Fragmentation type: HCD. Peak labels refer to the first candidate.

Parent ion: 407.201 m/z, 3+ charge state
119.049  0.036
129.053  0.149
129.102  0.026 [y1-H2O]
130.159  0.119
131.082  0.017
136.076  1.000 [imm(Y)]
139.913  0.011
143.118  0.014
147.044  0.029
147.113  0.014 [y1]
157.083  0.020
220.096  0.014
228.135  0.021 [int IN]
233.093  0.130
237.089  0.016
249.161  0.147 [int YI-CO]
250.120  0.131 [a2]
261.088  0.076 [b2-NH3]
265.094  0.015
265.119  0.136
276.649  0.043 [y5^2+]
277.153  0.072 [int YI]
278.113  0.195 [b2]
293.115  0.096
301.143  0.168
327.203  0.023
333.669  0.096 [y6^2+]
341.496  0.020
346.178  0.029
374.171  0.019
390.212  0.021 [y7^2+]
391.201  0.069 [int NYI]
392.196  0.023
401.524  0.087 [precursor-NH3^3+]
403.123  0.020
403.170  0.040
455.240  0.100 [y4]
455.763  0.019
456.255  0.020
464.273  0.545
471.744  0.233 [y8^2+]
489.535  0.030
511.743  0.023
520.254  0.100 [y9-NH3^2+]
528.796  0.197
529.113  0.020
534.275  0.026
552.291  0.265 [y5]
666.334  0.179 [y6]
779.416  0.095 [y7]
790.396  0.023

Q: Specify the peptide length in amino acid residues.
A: Its length is 10 residues.

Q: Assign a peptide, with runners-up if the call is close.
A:
  YNYINPHNGK (prob. 99%)

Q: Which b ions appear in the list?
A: b2.